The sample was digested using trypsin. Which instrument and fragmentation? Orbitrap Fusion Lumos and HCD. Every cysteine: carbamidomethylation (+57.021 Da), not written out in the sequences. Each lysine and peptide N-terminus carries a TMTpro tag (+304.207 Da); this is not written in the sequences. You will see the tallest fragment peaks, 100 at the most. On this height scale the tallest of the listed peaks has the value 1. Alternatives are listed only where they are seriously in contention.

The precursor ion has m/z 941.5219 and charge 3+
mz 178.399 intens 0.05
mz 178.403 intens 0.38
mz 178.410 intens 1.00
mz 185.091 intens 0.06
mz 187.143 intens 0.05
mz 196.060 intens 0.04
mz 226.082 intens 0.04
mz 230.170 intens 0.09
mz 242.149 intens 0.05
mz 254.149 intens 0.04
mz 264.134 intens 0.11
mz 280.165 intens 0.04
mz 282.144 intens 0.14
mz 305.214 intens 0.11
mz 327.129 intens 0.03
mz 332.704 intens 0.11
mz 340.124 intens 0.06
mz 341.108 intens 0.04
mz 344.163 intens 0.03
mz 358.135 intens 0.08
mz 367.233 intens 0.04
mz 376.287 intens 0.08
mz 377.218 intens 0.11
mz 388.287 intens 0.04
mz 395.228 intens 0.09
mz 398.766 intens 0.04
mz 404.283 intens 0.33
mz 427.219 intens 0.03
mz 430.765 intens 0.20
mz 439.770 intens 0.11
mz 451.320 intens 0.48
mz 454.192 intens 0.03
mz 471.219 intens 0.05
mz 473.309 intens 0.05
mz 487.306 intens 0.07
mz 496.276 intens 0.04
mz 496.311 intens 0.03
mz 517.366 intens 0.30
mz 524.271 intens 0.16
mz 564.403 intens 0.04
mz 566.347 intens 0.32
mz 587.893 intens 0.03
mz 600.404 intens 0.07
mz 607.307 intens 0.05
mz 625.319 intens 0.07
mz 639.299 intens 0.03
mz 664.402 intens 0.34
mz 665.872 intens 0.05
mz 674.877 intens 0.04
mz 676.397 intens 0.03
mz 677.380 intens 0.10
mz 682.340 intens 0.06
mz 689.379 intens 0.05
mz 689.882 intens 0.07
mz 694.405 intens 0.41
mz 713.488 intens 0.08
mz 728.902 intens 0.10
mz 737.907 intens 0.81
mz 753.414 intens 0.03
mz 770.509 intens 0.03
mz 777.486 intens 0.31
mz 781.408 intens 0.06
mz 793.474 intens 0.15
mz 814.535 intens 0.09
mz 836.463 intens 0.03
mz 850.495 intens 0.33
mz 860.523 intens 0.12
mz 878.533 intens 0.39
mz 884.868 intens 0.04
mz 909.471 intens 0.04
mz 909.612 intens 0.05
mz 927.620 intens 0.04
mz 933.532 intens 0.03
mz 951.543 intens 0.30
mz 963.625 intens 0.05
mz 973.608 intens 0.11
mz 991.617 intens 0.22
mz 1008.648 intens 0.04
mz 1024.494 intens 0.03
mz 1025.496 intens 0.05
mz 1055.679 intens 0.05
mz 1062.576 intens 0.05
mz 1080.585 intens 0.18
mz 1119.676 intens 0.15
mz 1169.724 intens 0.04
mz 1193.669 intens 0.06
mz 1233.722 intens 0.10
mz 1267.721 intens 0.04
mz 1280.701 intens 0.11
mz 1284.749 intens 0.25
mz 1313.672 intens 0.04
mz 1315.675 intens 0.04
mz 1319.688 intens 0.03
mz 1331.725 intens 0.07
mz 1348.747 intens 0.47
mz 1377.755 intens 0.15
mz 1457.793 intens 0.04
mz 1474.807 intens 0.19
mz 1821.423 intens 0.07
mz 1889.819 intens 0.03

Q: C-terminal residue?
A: That is lysine (K).

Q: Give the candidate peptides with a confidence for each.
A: VLM[+15.9949]LTLQNDPPSLETGVQDK (high)

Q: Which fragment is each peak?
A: int(PS) 185.091 | int(LQ) 242.149 | int(PPS-H2O) 264.134 | int(PPS) 282.144 | tag ion 305.214 | int(NDP) 327.129 | int(QND) 358.135 | a1 376.287 | int(PPSL) 395.228 | b1 404.283 | int(PSLE) 427.219 | y1 451.320 | int(LQND) 471.219 | b2 517.366 | int(PPSLE) 524.271 | y2 566.347 | b3-CH4SO 600.404 | int(PPSLET) 625.319 | b3 664.402 | y3-H2O 676.397 | y3-NH3 677.380 | y10²⁺ 689.379 | y10²⁺ M+1 689.882 | y3 694.405 | b4-CH4SO 713.488 | y11-H2O²⁺ 728.902 | y11²⁺ 737.907 | b4 777.486 | y4 793.474 | b5-CH4SO 814.535 | y5 850.495 | b5-H2O 860.523 | b5 878.533 | b6-CH4SO 927.620 | y6-H2O 933.532 | y6 951.543 | a6 963.625 | b6-H2O 973.608 | b6 991.617 | b7-CH4SO 1055.679 | y7-H2O 1062.576 | y7 1080.585 | b7 1119.676 | b8-CH4SO 1169.724 | y8 1193.669 | b8 1233.722 | y9 1280.701 | b9-CH4SO 1284.749 | b9-NH3 1331.725 | b9 1348.747 | y10 1377.755 | y11 1474.807